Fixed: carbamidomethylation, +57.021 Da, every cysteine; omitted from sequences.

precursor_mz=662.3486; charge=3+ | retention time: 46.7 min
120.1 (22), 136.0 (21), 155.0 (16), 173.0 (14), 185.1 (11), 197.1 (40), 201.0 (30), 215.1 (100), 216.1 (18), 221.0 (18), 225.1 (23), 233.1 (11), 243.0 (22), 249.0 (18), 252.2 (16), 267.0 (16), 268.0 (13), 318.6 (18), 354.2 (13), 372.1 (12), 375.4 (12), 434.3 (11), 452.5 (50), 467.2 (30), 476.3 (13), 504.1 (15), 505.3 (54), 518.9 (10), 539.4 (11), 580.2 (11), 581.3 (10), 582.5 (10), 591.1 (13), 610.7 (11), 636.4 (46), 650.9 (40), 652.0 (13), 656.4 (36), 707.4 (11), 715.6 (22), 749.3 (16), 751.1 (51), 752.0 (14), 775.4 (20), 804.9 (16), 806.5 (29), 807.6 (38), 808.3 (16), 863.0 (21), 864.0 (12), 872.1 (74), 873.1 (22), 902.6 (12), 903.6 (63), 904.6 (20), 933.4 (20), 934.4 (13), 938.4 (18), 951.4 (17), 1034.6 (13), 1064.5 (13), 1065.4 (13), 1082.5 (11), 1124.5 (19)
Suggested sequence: EIELAEHEMPGLMAIR(+10)K(+8)
Probability correct: 99%
Other contenders: nothing close
Modifications: a heavy SILAC label on R16 and a heavy SILAC label on K17 | Calculated monoisotopic mass: 1984.0241 Da | Bonds covered: 13 of 16 | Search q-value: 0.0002 | Organism: Saccharomyces cerevisiae | Neutral mass: 1984.024 Da | Order not shown by the fragments: E1-I2, H7-E8, I15-R16
Marked peaks: 155.0 (y1), 215.1 (a2), 225.1 (b2-H2O), 354.2 (b3-H2O), 372.1 (b3), 375.4 (y6^2), 434.3 (y3), 452.5 (y8^2), 476.3 (b8^2), 505.3 (y4), 636.4 (y5), 650.9 (y11^2), 656.4 (prec-H2O^3), 715.6 (y12^2), 749.3 (y6), 751.1 (y13^2), 806.5 (y7), 807.6 (y14^2), 872.1 (y15^2), 903.6 (y8), 904.6 (y8+i), 933.4 (b8-H2O), 934.4 (b8-H2O+i), 951.4 (b8), 1034.6 (y9), 1064.5 (b9-H2O), 1082.5 (b9)

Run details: The sample is from Saccharomyces cerevisiae. The sample was digested using trypsin. Spectra were acquired by HCD fragmentation; the instrument was Orbitrap Fusion. Fragment masses are of low resolution, good to about 0.5 m/z.